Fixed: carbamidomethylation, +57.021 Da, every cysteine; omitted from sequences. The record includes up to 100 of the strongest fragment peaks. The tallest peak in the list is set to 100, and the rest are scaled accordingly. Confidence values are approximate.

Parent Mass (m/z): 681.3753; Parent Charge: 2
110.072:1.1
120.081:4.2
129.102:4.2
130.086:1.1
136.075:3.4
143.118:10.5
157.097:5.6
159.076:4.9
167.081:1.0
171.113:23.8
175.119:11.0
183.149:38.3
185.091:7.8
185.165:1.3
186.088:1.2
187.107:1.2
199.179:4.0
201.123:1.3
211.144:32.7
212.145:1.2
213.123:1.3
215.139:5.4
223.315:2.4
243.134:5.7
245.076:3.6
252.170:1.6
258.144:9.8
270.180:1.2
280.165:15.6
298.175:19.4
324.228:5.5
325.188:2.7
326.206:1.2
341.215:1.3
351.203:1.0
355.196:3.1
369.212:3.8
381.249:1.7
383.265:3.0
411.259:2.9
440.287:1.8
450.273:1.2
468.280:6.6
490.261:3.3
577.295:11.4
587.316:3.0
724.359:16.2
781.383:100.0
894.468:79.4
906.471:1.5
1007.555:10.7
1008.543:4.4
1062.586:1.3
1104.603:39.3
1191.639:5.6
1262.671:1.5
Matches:
1) VASPIIGFSSVER (secure)
Modified residues: none
Precursor mass error: +0.7 ppm
Explained intensity: 90%
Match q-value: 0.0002
Observed mass: 1360.736 Da
Annotated peaks: y7 781.383, y8 894.468, y10 1104.603, internal PI-CO 183.149, internal PI 211.144, b2 171.113, internal SPI 298.175, y6 724.359, internal SPI-H2O 280.165, y5 577.295, y1 175.119, y9 1007.555, a2 143.118, b3 258.144, internal SP 185.091, b5 468.280, internal SP-CO 157.097, y11 1191.639, internal PII 324.228, internal AS 159.076, immonium F 120.081, internal ASPI 369.212, y4 490.261, b4 355.196, y11-H2O 2+ 587.316, internal SPII 411.259, a5 440.287, internal PIIG 381.249, y12 1262.671, internal SV 187.107, b5-H2O 450.273, internal SP-H2O 167.081

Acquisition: Source species: Verticillium dahliae JR2. The study tests whether the clock proteins Frq and Frh of the plant pathogenic fungus Verticillium dahliae form a complex, and whether this depends on arginine 806 of Frh. GFP pull-downs from strains expressing Frh-GFP or Frh(R806H)-GFP were compared with a wild-type control carrying free GFP, in three biological replicates. Recorded for this sample: strain: JR2; material: mycelium; medium: simulated xylem medium; time: 2 days; extract: GFP pull-down eluate. The digestion used trypsin. Data acquired on Q Exactive HF. The peak lists were processed by MaxQuant, which moves fragments of known charge to their 1+ m/z.